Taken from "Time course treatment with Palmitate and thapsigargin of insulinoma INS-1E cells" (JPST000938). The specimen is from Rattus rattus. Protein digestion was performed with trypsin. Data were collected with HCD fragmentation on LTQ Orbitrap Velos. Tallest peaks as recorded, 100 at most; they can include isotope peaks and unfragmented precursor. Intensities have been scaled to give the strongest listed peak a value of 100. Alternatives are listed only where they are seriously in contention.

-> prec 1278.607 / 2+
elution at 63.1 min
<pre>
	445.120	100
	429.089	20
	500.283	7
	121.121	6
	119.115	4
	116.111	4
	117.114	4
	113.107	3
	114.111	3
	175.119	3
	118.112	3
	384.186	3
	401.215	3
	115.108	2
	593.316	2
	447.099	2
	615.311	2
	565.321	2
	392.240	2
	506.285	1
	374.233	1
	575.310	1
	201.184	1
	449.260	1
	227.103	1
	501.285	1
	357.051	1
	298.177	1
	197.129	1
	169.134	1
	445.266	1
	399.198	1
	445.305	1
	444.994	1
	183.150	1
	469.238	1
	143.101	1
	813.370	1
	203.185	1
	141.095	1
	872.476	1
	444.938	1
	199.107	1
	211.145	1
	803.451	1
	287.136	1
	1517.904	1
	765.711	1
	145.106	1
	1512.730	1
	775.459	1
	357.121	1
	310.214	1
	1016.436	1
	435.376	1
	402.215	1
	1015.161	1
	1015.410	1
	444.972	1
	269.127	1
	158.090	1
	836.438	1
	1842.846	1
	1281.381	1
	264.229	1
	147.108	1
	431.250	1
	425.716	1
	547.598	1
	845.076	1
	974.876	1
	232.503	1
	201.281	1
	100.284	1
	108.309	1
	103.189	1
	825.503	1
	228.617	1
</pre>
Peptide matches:
1. (+304.21)-SGGSPLSPVIYDSDM(+15.99)DDVPER: 90%
Calculated mass: 2555.2004 Da; Share of listed intensity explained: 29%; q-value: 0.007; Protein: Seizure 6-like protein 2 (Sez6l2, A6I9J3); Protein positions: 408-428; Precursor neutral mass: 2555.199 Da
What each peak is: 500.283 y4, 121.121 reporter, 119.115 reporter, 116.111 reporter, 117.114 reporter, 113.107 reporter, 114.111 reporter, 175.119 y1, 118.112 reporter, 384.186 y3-NH3, 401.215 y3, 115.108 reporter, 593.316 b4, 615.311 y5, 565.321 a4, 392.240 b1, 506.285 b3, 575.310 b4-H2O, 449.260 b2, 501.285 y4 isotope, 813.370 y7-CH4SO, 872.476 b7-H2O, 803.451 b6, 287.136 y2-NH3, 775.459 a6, 402.215 y3 isotope, 158.090 y1-NH3, 431.250 b2-H2O